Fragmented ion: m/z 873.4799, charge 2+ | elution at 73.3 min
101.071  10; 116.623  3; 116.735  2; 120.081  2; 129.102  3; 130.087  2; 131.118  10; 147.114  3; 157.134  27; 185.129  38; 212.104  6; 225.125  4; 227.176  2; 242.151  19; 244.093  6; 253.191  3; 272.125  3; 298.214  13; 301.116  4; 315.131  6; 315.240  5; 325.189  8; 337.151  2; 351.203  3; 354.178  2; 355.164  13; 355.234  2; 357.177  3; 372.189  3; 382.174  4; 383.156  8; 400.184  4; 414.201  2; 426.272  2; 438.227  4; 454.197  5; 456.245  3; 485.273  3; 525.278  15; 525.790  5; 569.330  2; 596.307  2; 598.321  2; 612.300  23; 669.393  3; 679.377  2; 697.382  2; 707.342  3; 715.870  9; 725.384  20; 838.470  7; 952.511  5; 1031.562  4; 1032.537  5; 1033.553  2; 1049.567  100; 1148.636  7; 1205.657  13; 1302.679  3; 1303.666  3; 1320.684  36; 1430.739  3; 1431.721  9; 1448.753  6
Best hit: ALLQN(deam)GVPNILSSSGFK (confidence 99%)
Mods: deamidation on N5
Molecular formula: C78H128N20O25
Share of listed intensity explained: 80%
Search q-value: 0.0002
Peak identities:
- 101.071: imm(Q)
- 120.081: imm(F)
- 129.102: y_1-H2O
- 130.087: y_1-NH3
- 147.114: y_1
- 157.134: a_2
- 185.129: b_2
- 212.104: int. PN
- 227.176: int. LL
- 242.151: int. LQ
- 244.093: int. QN(deam)
- 272.125: int. N(deam)GV
- 298.214: b_3
- 301.116: int. QN(deam)G
- 325.189: int. PNI
- 351.203: y_3
- 355.234: int. LLQ
- 357.177: int. LQN(deam)
- 400.184: int. QN(deam)GV
- 414.201: int. LQN(deam)G
- 426.272: b_4
- 598.321: b_6
- 612.300: y_6
- 669.393: a_7
- 679.377: b_7-H2O
- 697.382: b_7
- 715.870: y_14-H2O++
- 725.384: y_7
- 838.470: y_8
- 952.511: y_9
- 1031.562: y_10-H2O
- 1032.537: y_10-NH3
- 1049.567: y_10
- 1148.636: y_11
- 1205.657: y_12
- 1302.679: y_13-H2O
- 1303.666: y_13-NH3
- 1320.684: y_13
- 1430.739: y_14-H2O
- 1431.721: y_14-NH3
- 1448.753: y_14

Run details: The sample material stems from Saccharomyces cerevisiae. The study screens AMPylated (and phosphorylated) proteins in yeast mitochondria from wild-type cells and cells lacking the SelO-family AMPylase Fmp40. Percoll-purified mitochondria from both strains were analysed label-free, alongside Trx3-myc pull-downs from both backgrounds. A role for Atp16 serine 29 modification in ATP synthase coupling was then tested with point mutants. Experimental condition: material: mitochondria; genotype: fmp40 deletion; method: Orbitrap Exploris 480, DDA positive mode. Cleaved with trypsin. Fragmentation technique: HCD.